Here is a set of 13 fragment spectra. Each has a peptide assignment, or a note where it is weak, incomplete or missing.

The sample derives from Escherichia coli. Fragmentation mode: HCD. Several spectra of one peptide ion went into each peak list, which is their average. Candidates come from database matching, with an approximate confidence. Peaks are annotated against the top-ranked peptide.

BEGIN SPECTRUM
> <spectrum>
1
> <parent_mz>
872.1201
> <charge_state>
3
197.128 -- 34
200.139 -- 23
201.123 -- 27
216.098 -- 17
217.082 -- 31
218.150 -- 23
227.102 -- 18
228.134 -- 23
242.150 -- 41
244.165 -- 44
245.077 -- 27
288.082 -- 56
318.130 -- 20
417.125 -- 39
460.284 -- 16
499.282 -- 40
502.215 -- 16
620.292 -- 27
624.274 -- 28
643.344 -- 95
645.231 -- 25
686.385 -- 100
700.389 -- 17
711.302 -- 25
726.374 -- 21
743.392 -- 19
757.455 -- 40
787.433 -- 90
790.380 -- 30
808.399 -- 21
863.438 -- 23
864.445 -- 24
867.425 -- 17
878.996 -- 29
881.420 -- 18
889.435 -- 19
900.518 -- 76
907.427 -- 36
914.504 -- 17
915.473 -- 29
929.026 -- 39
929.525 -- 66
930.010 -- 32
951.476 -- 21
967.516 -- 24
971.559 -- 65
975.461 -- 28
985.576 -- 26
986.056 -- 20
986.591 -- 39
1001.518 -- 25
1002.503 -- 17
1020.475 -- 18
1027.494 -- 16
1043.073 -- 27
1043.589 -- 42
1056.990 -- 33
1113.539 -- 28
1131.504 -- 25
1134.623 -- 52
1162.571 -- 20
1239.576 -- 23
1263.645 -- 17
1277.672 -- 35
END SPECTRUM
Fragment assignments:
m/z 218.150: y2
m/z 460.284: y4
m/z 757.455: y7
m/z 986.591: y9
m/z 929.026: y18^2+
m/z 985.576: y19^2+
m/z 1043.073: y20^2+
m/z 288.082: b3
m/z 417.125: b4
m/z 645.231: b6
m/z 1027.494: b20^2+
m/z 1134.623: b22^2+
m/z 200.139: y2-18
m/z 201.123: y2-17
m/z 643.344: y6-17
m/z 929.525: y18^2+ M+1
m/z 1043.589: y20^2+ M+1
Candidate: DGDELDITGDLTLNGVTKPVTLEAK
Match probability: 0.50
Not ruled out: DGDELDITGNLTLN(deam)GVTKPVTLEAK (0.30); DGDELDITGN(deam)LTLNGVTKPVTLEAK (0.10)

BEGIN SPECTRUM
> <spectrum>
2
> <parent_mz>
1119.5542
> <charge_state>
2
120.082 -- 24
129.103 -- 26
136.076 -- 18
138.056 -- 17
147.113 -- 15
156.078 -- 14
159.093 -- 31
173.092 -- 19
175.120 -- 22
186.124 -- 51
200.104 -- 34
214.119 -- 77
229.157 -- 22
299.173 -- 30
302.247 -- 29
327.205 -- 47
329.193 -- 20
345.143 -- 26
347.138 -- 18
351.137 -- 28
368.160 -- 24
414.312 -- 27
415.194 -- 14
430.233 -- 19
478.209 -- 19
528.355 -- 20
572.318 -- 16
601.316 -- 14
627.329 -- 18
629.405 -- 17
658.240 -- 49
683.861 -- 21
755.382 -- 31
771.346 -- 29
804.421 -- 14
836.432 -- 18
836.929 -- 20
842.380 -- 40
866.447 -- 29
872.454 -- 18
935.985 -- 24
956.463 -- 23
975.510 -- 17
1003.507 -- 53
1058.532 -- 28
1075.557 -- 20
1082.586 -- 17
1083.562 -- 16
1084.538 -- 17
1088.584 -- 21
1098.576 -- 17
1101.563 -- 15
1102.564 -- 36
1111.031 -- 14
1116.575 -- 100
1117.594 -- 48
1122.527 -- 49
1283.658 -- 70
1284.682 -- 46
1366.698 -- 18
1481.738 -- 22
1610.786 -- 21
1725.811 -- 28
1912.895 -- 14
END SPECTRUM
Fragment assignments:
m/z 368.160: y2
m/z 1122.527: y9
m/z 755.382: y12^2+
m/z 173.092: b2
m/z 345.143: b4
m/z 866.447: b9
m/z 1003.507: b10
m/z 1116.575: b11
m/z 836.432: b16^2+
m/z 935.985: b18^2+
m/z 478.209: y3-18
m/z 1058.532: y9-64
m/z 1075.557: y19-17^2+
m/z 1098.576: b11-18
m/z 975.510: a10
m/z 1088.584: a11
m/z 1111.031: p-17^2+
m/z 347.138: int(M(ox)AQ)
m/z 627.329: int(PPTLM(ox)A)
m/z 136.076: immonium Y
m/z 159.093: immonium W
m/z 836.929: b16^2+ M+1
m/z 1117.594: b11 M+1
Candidate: ATGDIATVHHLPPTLM(ox)AQWY
Match probability: 0.90

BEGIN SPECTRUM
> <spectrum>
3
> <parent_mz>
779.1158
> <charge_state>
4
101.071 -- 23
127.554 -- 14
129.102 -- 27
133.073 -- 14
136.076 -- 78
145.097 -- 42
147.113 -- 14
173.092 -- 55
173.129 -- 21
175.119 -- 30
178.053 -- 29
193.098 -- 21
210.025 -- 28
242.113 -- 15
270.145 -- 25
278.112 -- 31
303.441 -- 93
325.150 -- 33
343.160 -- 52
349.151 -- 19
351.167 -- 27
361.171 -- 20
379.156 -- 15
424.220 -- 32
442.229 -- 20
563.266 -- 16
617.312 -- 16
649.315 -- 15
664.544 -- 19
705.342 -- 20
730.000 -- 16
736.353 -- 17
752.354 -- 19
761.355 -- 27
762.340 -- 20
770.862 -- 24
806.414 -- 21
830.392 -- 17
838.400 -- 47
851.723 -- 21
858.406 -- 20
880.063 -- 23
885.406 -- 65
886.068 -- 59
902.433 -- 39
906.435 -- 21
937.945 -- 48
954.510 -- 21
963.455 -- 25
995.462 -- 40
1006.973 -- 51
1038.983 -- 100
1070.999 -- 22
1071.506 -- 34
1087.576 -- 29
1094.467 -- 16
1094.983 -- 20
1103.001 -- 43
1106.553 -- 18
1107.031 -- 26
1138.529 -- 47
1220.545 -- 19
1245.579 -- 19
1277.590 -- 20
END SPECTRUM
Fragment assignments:
m/z 175.119: y1
m/z 954.510: y8
m/z 902.433: y15^2+
m/z 937.945: y16^2+
m/z 995.462: y17^2+
m/z 1038.983: y18^2+
m/z 1103.001: y19^2+
m/z 1138.529: y20^2+
m/z 851.723: y23^3+
m/z 885.406: y24^3+
m/z 761.355: y28^4+
m/z 173.092: b2
m/z 361.171: b4
m/z 838.400: b9
m/z 963.455: y17-64^2+
m/z 1006.973: y18-64^2+
m/z 1070.999: y19-64^2+
m/z 242.113: b3-18
m/z 343.160: b4-18
m/z 442.229: b5-18
m/z 145.097: a2
m/z 278.112: int(GGY)
m/z 349.151: int(GGYA)
m/z 379.156: int(TGGY)
m/z 101.071: immonium Q
m/z 136.076: immonium Y
m/z 1071.506: y19-64^2+ M+1
Candidate: ATSTVTGGYAQSDAQGQM(ox)NKM(ox)GGFNLKYR
Match probability: 0.90

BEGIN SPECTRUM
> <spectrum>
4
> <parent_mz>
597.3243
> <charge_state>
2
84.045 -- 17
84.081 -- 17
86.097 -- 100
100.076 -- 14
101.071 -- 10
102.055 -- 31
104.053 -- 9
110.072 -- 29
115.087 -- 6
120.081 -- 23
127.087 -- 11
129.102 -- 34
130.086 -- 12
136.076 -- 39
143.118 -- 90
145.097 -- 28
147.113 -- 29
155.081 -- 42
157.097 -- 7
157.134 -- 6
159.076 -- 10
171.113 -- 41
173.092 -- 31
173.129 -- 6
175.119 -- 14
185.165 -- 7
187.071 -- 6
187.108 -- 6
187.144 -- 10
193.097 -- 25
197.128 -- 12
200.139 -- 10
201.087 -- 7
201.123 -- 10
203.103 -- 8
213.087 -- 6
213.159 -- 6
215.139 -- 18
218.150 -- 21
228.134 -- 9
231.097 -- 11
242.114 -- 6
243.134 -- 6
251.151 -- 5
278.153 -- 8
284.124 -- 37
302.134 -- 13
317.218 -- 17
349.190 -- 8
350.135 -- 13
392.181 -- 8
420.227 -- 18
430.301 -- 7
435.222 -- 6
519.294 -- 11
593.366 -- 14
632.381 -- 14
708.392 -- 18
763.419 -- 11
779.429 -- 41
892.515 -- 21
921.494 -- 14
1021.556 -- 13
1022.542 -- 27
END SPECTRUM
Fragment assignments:
m/z 147.113: y1
m/z 218.150: y2
m/z 317.218: y3
m/z 430.301: y4
m/z 593.366: y5
m/z 708.392: y6
m/z 779.429: y7
m/z 892.515: y8
m/z 1021.556: y9
m/z 173.092: b2
m/z 302.134: b3
m/z 129.102: y1-18
m/z 130.086: y1-17
m/z 200.139: y2-18
m/z 201.123: y2-17
m/z 155.081: b2-18
m/z 284.124: b3-18
m/z 145.097: a2
m/z 143.118: int(VA-28)
m/z 159.076: int(AD-28)
m/z 171.113: int(VA)
m/z 185.165: int(LV-28)
m/z 187.071: int(AD)
m/z 203.103: int(TE-28)
m/z 213.087: int(TE-18)
m/z 213.159: int(LV)
m/z 215.139: int(EL-28)
m/z 231.097: int(TE)
m/z 243.134: int(EL)
m/z 350.135: int(ADY)
m/z 392.181: int(DYL)
m/z 84.045: immonium E-18
m/z 84.081: immonium K-17
m/z 86.097: immonium L/I
m/z 102.055: immonium E
m/z 136.076: immonium Y
Candidate: ATELADYLVAK
Match probability: 0.99

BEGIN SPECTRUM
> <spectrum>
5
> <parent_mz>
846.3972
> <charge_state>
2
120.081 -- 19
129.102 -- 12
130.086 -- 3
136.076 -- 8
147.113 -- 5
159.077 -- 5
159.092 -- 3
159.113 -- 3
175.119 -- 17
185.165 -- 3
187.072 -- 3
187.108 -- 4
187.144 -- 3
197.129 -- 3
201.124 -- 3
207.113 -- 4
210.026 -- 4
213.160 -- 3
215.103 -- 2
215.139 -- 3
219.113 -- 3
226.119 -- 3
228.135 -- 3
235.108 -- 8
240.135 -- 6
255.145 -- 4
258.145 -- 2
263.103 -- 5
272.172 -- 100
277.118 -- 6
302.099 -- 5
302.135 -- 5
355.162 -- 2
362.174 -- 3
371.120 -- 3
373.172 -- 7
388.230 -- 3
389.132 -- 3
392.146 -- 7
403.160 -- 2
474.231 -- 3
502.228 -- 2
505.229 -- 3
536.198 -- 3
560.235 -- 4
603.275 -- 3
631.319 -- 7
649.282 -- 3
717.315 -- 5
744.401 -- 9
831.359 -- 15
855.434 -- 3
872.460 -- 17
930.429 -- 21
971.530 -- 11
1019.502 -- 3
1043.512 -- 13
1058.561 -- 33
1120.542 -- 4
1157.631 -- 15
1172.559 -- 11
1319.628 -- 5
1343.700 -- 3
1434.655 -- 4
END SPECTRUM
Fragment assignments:
m/z 175.119: y1
m/z 272.172: y2
m/z 474.231: y4
m/z 603.275: y5
m/z 717.315: y6
m/z 831.359: y7
m/z 930.429: y8
m/z 1043.512: y9
m/z 1172.559: y10
m/z 1319.628: y11
m/z 1434.655: y12
m/z 159.077: b2
m/z 258.145: b3
m/z 373.172: b4
m/z 649.282: b6
m/z 255.145: y2-17
m/z 240.135: b3-18
m/z 355.162: b4-18
m/z 502.228: b5-18
m/z 159.113: int(SV-28)
m/z 185.165: int(IV-28)
m/z 187.108: int(SV)
m/z 213.160: int(IV)
m/z 215.103: int(VD)
m/z 235.108: int(DF-28)
m/z 263.103: int(DF)
m/z 277.118: int(FE)
m/z 302.135: int(SVD)
m/z 362.174: int(VDF)
m/z 392.146: int(DFE)
m/z 505.229: int(DFEI)
m/z 120.081: immonium F
Candidate: ASVDFEIVNNESDPR
Match probability: 0.99

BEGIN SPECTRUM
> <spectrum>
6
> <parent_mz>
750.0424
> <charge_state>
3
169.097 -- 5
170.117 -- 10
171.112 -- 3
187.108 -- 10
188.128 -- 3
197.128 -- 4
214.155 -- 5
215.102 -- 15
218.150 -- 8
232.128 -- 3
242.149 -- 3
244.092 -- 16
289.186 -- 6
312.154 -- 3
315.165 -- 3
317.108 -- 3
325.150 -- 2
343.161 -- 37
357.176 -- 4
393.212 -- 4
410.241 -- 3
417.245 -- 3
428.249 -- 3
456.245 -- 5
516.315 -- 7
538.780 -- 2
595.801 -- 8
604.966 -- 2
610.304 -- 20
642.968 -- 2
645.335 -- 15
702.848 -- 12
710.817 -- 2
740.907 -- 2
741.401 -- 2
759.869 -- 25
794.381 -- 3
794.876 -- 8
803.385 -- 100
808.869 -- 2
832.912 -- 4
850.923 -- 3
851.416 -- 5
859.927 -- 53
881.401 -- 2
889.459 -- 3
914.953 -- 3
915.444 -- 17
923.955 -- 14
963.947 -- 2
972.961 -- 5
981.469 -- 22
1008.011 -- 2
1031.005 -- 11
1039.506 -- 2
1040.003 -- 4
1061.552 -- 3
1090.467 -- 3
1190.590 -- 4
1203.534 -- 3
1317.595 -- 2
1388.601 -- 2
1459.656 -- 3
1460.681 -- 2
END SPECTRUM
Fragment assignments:
m/z 1061.552: y10
m/z 832.912: y15^2+
m/z 889.459: y16^2+
m/z 1039.506: y19^2+
m/z 171.112: b2
m/z 1460.681: b14
m/z 851.416: b16^2+
m/z 1031.005: y19-17^2+
m/z 1040.003: y19^2+ M+1
Candidate: AVNDAIAEM(ox)QKDGTLQALSEK
Match probability: 0.90

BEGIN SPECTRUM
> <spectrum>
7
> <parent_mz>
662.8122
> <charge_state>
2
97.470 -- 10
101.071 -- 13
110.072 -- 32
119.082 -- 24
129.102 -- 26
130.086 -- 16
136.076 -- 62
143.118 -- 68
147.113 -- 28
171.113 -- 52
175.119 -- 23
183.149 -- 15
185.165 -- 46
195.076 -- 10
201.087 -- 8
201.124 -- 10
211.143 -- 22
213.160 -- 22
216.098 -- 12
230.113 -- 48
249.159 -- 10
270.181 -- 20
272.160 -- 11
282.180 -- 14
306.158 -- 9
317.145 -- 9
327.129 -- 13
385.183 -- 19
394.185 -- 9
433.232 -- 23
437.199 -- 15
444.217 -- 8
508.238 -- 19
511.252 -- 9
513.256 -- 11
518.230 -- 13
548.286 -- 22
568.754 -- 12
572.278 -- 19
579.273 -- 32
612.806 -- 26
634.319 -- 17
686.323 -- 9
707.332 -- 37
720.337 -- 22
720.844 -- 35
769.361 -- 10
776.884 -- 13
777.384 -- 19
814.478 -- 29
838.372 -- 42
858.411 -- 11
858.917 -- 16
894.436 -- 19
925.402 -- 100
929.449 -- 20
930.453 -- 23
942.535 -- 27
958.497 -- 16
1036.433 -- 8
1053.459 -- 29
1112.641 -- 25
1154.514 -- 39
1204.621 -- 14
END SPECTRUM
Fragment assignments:
m/z 175.119: y1
m/z 306.158: y2
m/z 437.199: y3
m/z 508.238: y4
m/z 579.273: y5
m/z 707.332: y6
m/z 838.372: y7
m/z 925.402: y8
m/z 1053.459: y9
m/z 1154.514: y10
m/z 171.113: b2
m/z 272.160: b3
m/z 1036.433: y9-17
m/z 518.230: y9-18^2+
m/z 568.754: y10-18^2+
m/z 143.118: a2
m/z 317.145: int(TQS)
m/z 101.071: immonium Q
Candidate: AVTQSMQAAMMR
Match probability: 0.99

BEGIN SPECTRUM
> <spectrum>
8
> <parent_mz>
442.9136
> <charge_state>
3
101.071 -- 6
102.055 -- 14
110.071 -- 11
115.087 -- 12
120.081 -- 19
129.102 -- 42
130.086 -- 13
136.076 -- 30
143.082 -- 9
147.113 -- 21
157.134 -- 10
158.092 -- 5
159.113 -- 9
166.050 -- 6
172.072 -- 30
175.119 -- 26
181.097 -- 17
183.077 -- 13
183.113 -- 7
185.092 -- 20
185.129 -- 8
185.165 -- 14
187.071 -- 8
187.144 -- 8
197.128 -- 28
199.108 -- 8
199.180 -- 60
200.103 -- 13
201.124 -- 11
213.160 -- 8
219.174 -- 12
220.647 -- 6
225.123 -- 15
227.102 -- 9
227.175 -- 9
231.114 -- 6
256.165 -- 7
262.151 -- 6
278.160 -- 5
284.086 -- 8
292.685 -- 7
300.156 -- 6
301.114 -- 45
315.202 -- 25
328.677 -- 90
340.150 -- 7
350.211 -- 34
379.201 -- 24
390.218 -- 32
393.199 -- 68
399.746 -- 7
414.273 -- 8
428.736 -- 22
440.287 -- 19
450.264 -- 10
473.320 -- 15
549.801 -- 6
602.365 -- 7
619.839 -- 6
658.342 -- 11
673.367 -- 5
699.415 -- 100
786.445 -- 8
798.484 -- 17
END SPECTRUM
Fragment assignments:
m/z 147.113: y1
m/z 315.202: y3
m/z 414.273: y4
m/z 658.342: y6
m/z 786.445: y7
m/z 450.264: y8^2+
m/z 200.103: b2
m/z 129.102: y1-18
m/z 130.086: y1-17
m/z 201.124: y2-17
m/z 619.839: y11-17^2+
m/z 183.077: b2-17
m/z 101.071: immonium Q
m/z 102.055: immonium E
Candidate: AQLDIKEDVPAK
Match probability: 0.90

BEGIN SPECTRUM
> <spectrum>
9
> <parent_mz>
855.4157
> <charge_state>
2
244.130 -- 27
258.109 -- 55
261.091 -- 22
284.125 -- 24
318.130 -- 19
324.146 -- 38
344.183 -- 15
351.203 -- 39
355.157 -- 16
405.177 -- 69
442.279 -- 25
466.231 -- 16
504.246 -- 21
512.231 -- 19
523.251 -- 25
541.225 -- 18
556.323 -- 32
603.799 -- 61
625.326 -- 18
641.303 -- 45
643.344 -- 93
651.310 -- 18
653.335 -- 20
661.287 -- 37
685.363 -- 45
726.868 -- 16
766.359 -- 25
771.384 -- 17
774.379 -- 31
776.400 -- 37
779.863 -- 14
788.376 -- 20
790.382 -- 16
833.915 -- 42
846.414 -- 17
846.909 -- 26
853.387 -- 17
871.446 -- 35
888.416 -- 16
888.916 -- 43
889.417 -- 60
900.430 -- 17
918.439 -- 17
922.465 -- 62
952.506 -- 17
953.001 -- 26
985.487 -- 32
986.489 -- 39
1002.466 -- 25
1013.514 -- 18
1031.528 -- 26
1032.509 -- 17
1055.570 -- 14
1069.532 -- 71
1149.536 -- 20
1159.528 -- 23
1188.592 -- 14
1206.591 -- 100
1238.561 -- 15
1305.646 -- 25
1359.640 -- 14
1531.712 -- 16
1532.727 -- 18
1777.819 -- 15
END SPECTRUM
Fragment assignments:
m/z 442.279: y4
m/z 556.323: y5
m/z 685.363: y6
m/z 871.446: y7
m/z 985.487: y8
m/z 846.414: p-18^2+
m/z 846.909: p-17^2+
m/z 986.489: y8 M+1
Candidate: APEQADLNWENPAVR
Match probability: 0.90

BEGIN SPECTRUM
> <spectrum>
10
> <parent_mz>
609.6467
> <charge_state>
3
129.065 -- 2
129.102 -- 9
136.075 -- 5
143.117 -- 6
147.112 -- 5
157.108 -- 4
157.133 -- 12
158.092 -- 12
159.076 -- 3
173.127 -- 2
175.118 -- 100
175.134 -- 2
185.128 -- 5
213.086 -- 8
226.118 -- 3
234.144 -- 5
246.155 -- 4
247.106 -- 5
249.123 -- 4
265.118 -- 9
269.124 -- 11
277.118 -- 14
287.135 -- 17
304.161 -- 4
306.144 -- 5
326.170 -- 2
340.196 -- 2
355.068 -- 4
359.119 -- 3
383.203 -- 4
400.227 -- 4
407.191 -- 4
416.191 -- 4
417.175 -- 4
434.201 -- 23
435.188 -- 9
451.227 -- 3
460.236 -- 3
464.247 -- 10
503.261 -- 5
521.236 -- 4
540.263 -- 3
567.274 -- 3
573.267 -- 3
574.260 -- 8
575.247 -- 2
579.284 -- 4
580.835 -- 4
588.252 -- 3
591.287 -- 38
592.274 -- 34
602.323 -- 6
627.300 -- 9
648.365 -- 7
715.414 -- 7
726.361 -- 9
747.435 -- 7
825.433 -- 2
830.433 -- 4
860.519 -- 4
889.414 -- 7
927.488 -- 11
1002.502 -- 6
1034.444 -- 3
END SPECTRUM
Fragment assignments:
m/z 175.118: y1
m/z 540.263: y5
m/z 627.300: y6
m/z 726.361: y7
m/z 825.433: y8
m/z 889.414: b9
m/z 1002.502: b10
m/z 157.108: y1-18
m/z 158.092: y1-17
m/z 159.076: a2
Candidate: DAVRFGADGIVVSNHGGR
Match probability: 0.90

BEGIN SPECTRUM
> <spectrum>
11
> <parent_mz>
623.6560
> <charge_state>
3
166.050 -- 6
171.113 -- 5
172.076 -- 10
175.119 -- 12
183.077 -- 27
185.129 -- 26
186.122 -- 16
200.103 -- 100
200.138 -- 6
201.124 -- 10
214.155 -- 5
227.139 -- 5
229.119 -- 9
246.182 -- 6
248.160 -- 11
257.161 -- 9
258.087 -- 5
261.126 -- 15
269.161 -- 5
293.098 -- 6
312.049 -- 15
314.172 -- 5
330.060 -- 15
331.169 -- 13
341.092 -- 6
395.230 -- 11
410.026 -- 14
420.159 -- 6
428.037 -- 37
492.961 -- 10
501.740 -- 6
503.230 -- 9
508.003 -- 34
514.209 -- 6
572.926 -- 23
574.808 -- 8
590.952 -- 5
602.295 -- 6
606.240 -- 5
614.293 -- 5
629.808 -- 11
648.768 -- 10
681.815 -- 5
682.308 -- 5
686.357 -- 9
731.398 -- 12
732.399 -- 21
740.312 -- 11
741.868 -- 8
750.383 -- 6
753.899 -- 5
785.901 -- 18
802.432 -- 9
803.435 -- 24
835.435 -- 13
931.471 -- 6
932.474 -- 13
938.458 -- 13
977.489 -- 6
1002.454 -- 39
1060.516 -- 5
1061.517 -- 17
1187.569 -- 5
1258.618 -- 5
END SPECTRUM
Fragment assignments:
m/z 269.161: y2
m/z 503.230: y4
m/z 602.295: y5
m/z 1002.454: y9
m/z 501.740: y9^2+
m/z 1187.569: y11
m/z 1258.618: y12
m/z 629.808: y12^2+
m/z 686.357: y13^2+
m/z 750.383: y14^2+
m/z 785.901: y15^2+
m/z 835.435: y16^2+
m/z 200.103: b2
m/z 938.458: y9-64
m/z 741.868: y14-17^2+
m/z 753.899: y15-64^2+
m/z 803.435: y16-64^2+
m/z 183.077: b2-17
m/z 257.161: int(AGK)
Candidate: AQVAQIAGKPSSEVSM(ox)IH
Match probability: 0.99

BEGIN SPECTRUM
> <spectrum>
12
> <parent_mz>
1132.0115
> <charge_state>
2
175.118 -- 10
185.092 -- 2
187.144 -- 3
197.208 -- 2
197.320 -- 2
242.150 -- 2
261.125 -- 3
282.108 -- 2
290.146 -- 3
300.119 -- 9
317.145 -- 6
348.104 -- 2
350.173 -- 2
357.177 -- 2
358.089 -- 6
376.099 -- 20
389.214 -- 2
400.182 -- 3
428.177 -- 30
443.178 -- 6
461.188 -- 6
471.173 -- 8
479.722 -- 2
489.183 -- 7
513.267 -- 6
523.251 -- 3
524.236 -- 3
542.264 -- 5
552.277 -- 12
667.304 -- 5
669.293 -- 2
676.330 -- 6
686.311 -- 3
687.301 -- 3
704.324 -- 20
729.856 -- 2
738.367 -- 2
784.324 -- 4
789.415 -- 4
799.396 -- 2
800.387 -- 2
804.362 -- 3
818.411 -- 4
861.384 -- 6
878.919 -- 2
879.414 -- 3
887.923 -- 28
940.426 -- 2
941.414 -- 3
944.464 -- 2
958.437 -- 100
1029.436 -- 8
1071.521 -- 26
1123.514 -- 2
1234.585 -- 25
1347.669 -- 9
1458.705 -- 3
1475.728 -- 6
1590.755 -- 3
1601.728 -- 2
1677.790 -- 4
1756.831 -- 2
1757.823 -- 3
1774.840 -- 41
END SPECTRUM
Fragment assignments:
m/z 175.118: y1
m/z 290.146: y2
m/z 389.214: y3
m/z 552.277: y4
m/z 667.304: y5
m/z 804.362: y6
m/z 861.384: y7
m/z 958.437: y8
m/z 1071.521: y9
m/z 1234.585: y10
m/z 1347.669: y11
m/z 1475.728: y12
m/z 738.367: y12^2+
m/z 1590.755: y13
m/z 1677.790: y14
m/z 1774.840: y15
m/z 887.923: y15^2+
m/z 944.464: y16^2+
m/z 376.099: b3
m/z 489.183: b4
m/z 1029.436: b9
m/z 940.426: y8-18
m/z 941.414: y8-17
m/z 1458.705: y12-17
m/z 729.856: y12-17^2+
m/z 1756.831: y15-18
m/z 1757.823: y15-17
m/z 878.919: y15-18^2+
m/z 879.414: y15-17^2+
m/z 358.089: b3-18
m/z 471.173: b4-18
m/z 348.104: a3
m/z 461.188: a4
m/z 185.092: int(PS)
m/z 242.150: int(QL)
m/z 282.108: int(PSD-18)
m/z 300.119: int(PSD)
m/z 357.177: int(DQL)
m/z 428.177: int(PSDQ)
m/z 669.293: int(PGHDYV)
m/z 704.324: int(PSDQLY)
Candidate: C(pyrocam)MTIPSDQLYLPGHDYVDR
Match probability: 0.99

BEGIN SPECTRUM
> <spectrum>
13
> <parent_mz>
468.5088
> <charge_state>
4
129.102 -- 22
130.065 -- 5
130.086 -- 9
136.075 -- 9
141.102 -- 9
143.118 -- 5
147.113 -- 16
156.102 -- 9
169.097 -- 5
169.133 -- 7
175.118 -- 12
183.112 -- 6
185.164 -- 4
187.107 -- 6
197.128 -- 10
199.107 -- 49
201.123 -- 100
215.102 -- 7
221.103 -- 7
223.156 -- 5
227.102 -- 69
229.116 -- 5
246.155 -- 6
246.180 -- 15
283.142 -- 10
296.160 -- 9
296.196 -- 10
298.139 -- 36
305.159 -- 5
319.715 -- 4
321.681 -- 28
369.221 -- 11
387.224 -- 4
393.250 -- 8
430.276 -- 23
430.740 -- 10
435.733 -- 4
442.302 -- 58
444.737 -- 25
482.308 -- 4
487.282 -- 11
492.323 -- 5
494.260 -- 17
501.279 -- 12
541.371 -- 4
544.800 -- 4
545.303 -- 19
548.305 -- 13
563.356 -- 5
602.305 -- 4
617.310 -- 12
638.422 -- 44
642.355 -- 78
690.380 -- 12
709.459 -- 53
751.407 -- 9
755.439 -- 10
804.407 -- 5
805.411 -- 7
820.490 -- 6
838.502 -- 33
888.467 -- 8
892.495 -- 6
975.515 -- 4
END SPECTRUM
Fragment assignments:
m/z 175.118: y1
m/z 246.155: y2
m/z 430.276: y4
m/z 545.303: y5
m/z 642.355: y6
m/z 321.681: y6^2+
m/z 755.439: y7
m/z 892.495: y8
m/z 548.305: y15^3+
m/z 229.116: b2
m/z 369.221: y7-18^2+
m/z 487.282: y9-18^2+
m/z 201.123: a2
Candidate: DIN(deam)GKTHIVHLPDAIAR
Match probability: 0.99